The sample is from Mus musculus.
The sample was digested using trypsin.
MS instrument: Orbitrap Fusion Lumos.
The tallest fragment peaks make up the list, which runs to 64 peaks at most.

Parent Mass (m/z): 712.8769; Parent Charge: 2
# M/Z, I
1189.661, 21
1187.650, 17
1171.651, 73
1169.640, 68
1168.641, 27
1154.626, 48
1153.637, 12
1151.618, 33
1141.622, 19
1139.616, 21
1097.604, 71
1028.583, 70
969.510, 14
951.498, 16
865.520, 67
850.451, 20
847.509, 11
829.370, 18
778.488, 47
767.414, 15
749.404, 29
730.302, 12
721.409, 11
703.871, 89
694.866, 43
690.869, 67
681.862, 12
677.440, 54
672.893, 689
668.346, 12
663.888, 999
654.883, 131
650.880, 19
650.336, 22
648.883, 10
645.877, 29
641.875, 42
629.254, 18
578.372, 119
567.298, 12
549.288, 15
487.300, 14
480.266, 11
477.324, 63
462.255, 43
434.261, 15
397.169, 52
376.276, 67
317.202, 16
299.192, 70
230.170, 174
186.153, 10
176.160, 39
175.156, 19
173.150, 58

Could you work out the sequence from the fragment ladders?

The uncharged mass of the precursor at m/z 712.8769 (2+) is 1423.739 Da.

From a start of water plus a proton (19.018), the y ions read from the C-terminal end:
y1 376.276: +357.258 = K(+229.16)
y2 477.324: +101.048 = T
y3 578.372: +101.048 = T
y4 677.440: +99.068 = V
y5 778.488: +101.048 = T
y6 865.520: +87.032 = S
y7 1028.583: +163.063 = Y
Gap between the last y ion and the whole peptide (MH+): 396.16 = S(+79.97) with the terminal +229.16

The peptide in the match is [TMT6plex]-S[Phospho]YSTVTTK[TMT6plex], at 1423.737 Da by calculation.

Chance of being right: 0.99
Identified fragments: tag ion (230.170); y1 (376.276); b1 (397.169); b2-H3PO4 (462.255); y2 (477.324); b3-H3PO4 (549.288); y3 (578.372); b3-H2O (629.254); b4-H3PO4 (650.336); precursor-H3PO4 2+ (663.888); y4 (677.440); precursor-H2O 2+ (703.871); b4-H2O (730.302); b5-H3PO4 (749.404); y5 (778.488); b5-H2O (829.370); y6-H2O (847.509); b6-H3PO4 (850.451); y6 (865.520); b7-H3PO4 (951.498); y7 (1028.583)